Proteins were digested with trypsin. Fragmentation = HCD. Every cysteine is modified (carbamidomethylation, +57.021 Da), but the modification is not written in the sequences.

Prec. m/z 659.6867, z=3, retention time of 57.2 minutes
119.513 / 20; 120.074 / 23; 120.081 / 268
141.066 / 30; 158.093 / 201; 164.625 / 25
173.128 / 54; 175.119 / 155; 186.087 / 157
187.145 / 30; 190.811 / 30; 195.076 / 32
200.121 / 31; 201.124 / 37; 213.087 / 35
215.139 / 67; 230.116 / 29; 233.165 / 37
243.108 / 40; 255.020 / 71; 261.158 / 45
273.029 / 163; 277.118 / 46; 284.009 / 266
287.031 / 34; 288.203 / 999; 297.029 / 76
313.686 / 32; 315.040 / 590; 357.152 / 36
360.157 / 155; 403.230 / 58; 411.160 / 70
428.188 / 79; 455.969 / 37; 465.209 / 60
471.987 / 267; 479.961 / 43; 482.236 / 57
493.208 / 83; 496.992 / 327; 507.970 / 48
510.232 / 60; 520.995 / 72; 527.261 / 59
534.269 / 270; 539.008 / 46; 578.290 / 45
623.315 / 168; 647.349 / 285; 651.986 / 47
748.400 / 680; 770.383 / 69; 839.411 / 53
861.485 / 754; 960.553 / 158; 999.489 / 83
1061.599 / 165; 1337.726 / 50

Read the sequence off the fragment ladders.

The precursor ion (m/z 659.6867, charge 3+) has a neutral mass of 1976.038 Da.

y fragments, read from the C-terminus, starting with one water and one proton (19.018):
y1 175.119: +156.101 = R
y2 288.203: +113.084 = L/I
y3 403.230: +115.027 = D
y4 534.269: +131.039 = M
y5 647.349: +113.080 = L/I
y6 748.400: +101.051 = T
y7 861.485: +113.085 = L/I
y8 960.553: +99.068 = V
y9 1061.599: +101.046 = T
MH+ minus the last y ion: 915.45 = an unresolved gap

b series read N-terminus first; origin at a proton (1.007):
b2 186.087: +185.080 = a gap, perhaps A + N, or G + Q
b3 243.108: +57.021 = G
b4 357.152: +114.044 = N
b5 428.188: +71.036 = A
b6 527.261: +99.073 = V

b 527.261 plus y 1061.599 differs from the neutral mass plus two protons by 389.19 = an unresolved gap

From these steps alone: (185.080 Da)GNAV(389.19 Da)TVLTLMDLR. L is written for L/I.

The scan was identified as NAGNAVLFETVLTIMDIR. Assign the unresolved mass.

185.080 = NA (calculated 185.080)
389.19 = LFE (calculated 389.195)
Calculated mass 1976.040 Da; observed 1976.038 Da.

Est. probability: 99%
Assignments: 288.203 = y2 | 861.485 = y7 | 748.400 = y6 | 647.349 = y5 | 534.269 = y4 | 120.081 = imm(F) | 158.093 = a2 | 623.315 = b7-NH3 | 1061.599 = y9 | 960.553 = y8 | 186.087 = b2 | 360.157 = int. IMD | 175.119 = y1 | 999.489 = b10-H2O | 428.188 = b5 | 411.160 = b5-NH3 | 770.383 = b8-NH3 | 215.139 = int. LT | 510.232 = b6-NH3 | 527.261 = b6 | 403.230 = y3 | 173.128 = int. TV-CO | 277.118 = int. FE | 261.158 = int. LF | 243.108 = b3 | 201.124 = int. TV | 233.165 = int. LF-CO | 357.152 = b4 | 187.145 = int. LT-CO